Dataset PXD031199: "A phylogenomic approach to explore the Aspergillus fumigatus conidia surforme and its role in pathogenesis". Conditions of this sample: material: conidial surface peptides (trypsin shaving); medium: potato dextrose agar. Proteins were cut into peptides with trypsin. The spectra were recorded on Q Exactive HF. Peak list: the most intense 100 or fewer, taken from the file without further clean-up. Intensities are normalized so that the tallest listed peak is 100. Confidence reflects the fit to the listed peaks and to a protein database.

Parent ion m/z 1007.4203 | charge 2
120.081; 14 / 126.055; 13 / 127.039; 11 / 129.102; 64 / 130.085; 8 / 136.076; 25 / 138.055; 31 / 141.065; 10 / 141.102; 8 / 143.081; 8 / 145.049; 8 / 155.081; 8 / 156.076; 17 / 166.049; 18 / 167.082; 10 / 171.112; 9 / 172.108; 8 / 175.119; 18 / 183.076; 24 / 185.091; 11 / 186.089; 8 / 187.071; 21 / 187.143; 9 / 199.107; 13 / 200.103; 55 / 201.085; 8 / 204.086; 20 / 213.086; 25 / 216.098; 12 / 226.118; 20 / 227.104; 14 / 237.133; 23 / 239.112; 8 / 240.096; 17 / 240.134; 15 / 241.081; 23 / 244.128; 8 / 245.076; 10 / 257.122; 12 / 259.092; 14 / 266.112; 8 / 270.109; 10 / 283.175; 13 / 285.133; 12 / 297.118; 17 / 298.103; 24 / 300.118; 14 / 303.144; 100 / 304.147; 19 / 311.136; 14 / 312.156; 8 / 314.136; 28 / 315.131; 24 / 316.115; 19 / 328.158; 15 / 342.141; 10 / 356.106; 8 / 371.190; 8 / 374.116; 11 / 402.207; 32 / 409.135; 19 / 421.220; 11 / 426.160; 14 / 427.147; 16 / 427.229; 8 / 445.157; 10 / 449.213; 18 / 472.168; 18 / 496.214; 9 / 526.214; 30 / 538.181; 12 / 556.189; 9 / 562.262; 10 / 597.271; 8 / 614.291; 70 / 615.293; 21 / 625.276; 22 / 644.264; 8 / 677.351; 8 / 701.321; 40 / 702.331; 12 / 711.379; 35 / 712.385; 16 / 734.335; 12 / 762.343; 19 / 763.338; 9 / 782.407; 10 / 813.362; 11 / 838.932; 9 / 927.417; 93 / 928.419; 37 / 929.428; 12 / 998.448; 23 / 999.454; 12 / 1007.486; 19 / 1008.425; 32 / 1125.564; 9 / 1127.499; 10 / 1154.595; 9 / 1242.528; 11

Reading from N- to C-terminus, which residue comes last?
F = phenylalanine.

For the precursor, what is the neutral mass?
That works out to 2012.826 Da: (m/z − 1.00728) × 2.

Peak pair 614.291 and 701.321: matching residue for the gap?
The gap comes to 87.030. The residue that fits is serine (S), residue mass 87.032.

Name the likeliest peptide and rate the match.
AQQGEEEDEAPESPDVHF
Assignment confidence: 0.99

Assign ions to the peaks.
imm. F	120.08
a2	172.11
b2-17	183.08
b2	200.10
y2-18	285.13
int QGE-18	297.12
int GEE-18	298.10
int SPD	300.12
y2	303.14
y2 iso1	304.15
b3-17	311.14
int PDV	312.16
int PES	314.14
int QGE	315.13
int GEE	316.12
b3	328.16
int EED-18	356.11
int EED	374.12
y3	402.21
int GEEE	445.16
int PDVH	449.21
b5-18	496.21
int PESPD	526.21
y5	614.29
y5 iso1	615.29
y6	701.32
y6 iso1	702.33
y8	927.42
y8 iso1	928.42
y8 iso2	929.43
y9	998.45
y9 iso1	999.45
y10	1127.50
y11	1242.53

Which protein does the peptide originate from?
Ran-specific GTPase-activating protein 1, putative (Aud_005672, A0A8H3RV03, Aspergillus udagawae), residues 89 to 106; number of other genes with the same peptide: 2.

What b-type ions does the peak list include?
b2 and b3.